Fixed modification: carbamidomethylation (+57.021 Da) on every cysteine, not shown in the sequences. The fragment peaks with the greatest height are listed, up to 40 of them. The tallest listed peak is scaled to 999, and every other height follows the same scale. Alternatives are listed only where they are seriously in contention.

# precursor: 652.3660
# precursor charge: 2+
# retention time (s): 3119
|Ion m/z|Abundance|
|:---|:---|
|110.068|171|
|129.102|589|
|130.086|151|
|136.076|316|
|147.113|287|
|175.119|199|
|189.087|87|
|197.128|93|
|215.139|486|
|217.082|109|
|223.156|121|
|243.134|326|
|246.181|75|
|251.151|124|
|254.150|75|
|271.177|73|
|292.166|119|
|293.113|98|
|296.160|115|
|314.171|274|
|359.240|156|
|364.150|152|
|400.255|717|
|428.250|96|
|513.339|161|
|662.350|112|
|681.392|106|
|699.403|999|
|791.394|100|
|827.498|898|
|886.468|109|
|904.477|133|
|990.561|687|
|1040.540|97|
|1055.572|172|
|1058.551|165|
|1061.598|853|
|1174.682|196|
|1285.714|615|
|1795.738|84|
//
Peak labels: [(147.11, "y1 +K"), (246.18, "y2 +V"), (400.26, "y4 +PG"), (513.34, "y5 +L"), (699.40, "y7 +GE"), (827.50, "y8 +K"), (990.56, "y9 +Y"), (1061.60, "y10 +A"), (1174.68, "y11 +L"), (243.13, "b2 +EL"), (314.17, "b3 +A"), (662.35, "b6 +YKG"), (791.39, "b7 +E"), (904.48, "b8 +L"), (1058.55, "b10 +PG"), (129.10, "y1-18"), (130.09, "y1-17"), (681.39, "y7-18"), (296.16, "b3-18"), (886.47, "b8-18"), (1040.54, "b10-18"), (215.14, "a2"), (254.15, "int(PGV)"), (292.17, "int(YK)"), (428.25, "int(KGEL)"), (136.08, "immonium Y")]
Proposed sequence: ELAYKGELPGVK
Estimated probability: 99%
PTMs: none
Molecular formula: C60H98N14O18
Matched intensity: 79%
Bonds covered: 10 of 11
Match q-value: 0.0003
Precursor neutral mass: 1302.717 Da
Order not shown by the fragments: P9-G10

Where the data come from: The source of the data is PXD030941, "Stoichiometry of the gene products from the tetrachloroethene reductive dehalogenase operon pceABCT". The digest was prepared with trypsin. Data acquired on Orbitrap Exploris 480.